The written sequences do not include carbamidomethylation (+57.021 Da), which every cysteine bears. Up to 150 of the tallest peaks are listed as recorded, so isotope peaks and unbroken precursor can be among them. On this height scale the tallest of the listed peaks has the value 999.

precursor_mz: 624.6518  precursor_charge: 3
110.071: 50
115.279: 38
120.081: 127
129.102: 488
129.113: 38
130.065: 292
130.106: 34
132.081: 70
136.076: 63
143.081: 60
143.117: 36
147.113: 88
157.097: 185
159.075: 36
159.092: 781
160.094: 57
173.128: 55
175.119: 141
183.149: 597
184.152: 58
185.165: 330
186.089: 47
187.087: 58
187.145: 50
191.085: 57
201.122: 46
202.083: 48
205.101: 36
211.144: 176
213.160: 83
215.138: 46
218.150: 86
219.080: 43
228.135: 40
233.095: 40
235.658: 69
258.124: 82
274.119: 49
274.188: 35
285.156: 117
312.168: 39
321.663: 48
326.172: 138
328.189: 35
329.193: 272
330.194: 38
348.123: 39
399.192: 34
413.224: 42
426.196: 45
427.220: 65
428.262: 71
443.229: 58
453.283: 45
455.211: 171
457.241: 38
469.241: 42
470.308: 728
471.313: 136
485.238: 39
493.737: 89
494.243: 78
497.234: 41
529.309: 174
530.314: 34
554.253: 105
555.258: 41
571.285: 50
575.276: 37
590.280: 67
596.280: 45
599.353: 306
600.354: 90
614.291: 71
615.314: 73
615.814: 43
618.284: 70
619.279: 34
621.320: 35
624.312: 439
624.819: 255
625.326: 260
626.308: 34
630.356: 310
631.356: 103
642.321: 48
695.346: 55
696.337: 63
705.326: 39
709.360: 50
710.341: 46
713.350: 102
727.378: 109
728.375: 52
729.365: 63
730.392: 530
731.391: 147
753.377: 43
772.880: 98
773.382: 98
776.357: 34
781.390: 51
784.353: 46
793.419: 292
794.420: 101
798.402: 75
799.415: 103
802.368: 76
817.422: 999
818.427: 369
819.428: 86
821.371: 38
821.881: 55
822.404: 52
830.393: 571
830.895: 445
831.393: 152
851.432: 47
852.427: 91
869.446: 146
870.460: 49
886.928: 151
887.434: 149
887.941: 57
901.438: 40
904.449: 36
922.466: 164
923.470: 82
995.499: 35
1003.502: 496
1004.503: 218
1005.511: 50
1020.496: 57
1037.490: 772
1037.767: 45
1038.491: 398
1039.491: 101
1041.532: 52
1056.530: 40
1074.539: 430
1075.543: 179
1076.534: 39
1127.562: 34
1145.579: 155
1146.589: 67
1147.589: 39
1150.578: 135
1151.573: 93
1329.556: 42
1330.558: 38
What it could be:
#1 GVQGASNLAAWSMEPVVR (99%)
Modifications: none
Elemental formula: C81H130N24O25S
Calculated mass: 1870.9360 Da
Precursor error: -1.3 ppm
Intensity explained: 45%
Bonds covered: 12 of 17
Precursor neutral mass: 1870.934 Da
Fragment ions: 129.102: a2; 129.113: Imm-R; 130.106: a2 isotope; 143.081: AA internal; 157.097: b2; 159.075: AS internal; 159.092: Imm-W; 160.094: Imm-W isotope; 175.119: y1; 186.089: QG internal; 191.085: SM-CO internal; 202.083: SN internal; 219.080: SM internal; 228.135: VQ internal; 235.658: y4++; 258.124: AW internal; 274.119: WS internal; 274.188: y2; 285.156: b3; 326.172: EPV internal; 348.123: SME internal; 453.283: y4-NH3; 470.308: y4; 471.313: y4 isotope; 493.737: y8-NH3++; 494.243: y8-NH3++ isotope; 596.280: b7-H2O; 599.353: y5; 600.354: y5 isotope; 614.291: b7; 621.320: y11-NH3++; 709.360: b8-H2O; 710.341: b8-NH3; 727.378: b8; 728.375: b8 isotope; 730.392: y6; 731.391: y6 isotope; 781.390: b9-NH3; 798.402: b9; 799.415: y7-H2O; 817.422: y7; 818.427: y7 isotope; 819.428: y7 2nd isotope; 851.432: b10-H2O; 852.427: b10-NH3; 869.446: b10; 1003.502: y8; 1004.503: y8 isotope; 1005.511: y8 2nd isotope; 1056.530: y9-H2O; 1074.539: y9; 1075.543: y9 isotope; 1127.562: y10-H2O; 1145.579: y10; 1146.589: y10 isotope; 1147.589: y10 2nd isotope

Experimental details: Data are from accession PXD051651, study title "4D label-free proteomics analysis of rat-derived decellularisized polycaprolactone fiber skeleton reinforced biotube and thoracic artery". Sample: Rattus norvegicus. The proteins had been digested by trypsin. The fragmentation method was HCD, and the measurements were made on Orbitrap Fusion.